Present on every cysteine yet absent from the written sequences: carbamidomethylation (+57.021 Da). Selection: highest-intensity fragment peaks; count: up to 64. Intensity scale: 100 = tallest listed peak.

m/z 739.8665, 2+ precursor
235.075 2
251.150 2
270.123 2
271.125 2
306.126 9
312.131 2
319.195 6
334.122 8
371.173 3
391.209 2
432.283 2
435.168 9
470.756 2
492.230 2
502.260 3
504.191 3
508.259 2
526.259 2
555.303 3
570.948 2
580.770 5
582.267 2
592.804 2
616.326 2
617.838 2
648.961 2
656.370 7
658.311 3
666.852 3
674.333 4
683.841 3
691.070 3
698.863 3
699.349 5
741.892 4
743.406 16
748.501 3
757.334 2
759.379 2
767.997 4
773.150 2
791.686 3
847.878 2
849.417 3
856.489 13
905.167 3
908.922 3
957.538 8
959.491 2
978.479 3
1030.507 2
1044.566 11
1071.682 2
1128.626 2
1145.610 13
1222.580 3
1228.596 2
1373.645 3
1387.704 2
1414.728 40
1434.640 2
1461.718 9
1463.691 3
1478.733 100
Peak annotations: 319.195: y3, 432.283: y4, 656.370: y6, 743.406: y7, 856.489: y8, 957.538: y9, 1044.566: y10, 1145.610: y11, 334.122: b2, 435.168: b3, 580.770: b10++, 470.756: y9-NH3++, 270.123: b2-CH4SO, 371.173: b3-CH4SO, 504.191: b4-H2O, 306.126: a2, 1478.733: precursor, 312.131: int. SSH
Suggested sequence: M[Oxidation]WTSTISSHLATK
Match probability: 0.99
Chemical formula: C64H103N17O21S
Matched intensity: 58%
Cleavages seen: 8 of 12
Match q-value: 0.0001
Organism: Mus musculus
Observed mass: 1477.718 Da

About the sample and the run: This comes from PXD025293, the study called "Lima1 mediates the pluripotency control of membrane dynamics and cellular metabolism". The sample is from Mus musculus. Sample conditions: treatment: proximity-dependent biotinylation of Lima1 interactors; extract: anti-biotin antibody enrichment of biotinylated peptides. Protease: trypsin. Spectra were acquired on timsTOF Pro. These are deconvoluted peaks, so an ion of higher charge, the precursor included, can appear at its 1+ m/z.